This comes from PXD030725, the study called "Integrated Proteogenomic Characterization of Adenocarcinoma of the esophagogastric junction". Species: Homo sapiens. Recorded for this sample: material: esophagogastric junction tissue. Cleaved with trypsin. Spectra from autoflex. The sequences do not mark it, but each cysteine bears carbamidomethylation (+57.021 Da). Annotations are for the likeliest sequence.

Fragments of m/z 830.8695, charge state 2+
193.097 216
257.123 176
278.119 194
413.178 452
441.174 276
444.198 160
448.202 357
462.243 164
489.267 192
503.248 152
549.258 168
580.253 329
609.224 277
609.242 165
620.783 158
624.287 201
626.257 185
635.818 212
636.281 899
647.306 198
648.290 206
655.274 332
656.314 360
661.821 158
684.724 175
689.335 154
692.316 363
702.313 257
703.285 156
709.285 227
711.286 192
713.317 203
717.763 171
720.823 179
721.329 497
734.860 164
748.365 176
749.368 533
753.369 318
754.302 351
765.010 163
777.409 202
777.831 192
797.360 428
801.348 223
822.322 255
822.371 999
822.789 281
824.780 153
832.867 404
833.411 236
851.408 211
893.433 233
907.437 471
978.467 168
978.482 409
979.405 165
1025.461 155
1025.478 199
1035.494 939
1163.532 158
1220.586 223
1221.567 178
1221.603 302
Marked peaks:
m/z 193.097: a2
m/z 257.123: int(QGA)
m/z 413.178: a4
m/z 441.174: b4
m/z 448.202: y4
m/z 549.258: y5
m/z 609.224: b6-NH3
m/z 626.257: b6
m/z 636.281: y6
m/z 692.316: y14 2+
m/z 720.823: y15 2+
m/z 749.368: y7
m/z 754.302: b8
m/z 822.371: p-NH3 2+
m/z 907.437: y9
m/z 978.467: y10
m/z 1025.461: b11
m/z 1035.494: y11
m/z 1163.532: y12
m/z 1220.586: y13
ID: GYGYGQGAGTLSTDKGE
ID confidence: confident, 99%
Modified residues: none
Monoisotopic mass: 1659.7376 Da
Precursor error: -7.9 ppm
Intensity explained: 43%
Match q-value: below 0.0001
Organism: Homo sapiens
Neutral mass: 1659.724 Da
Order not shown by the fragments: G1-Y2, G9-T10, D14-E17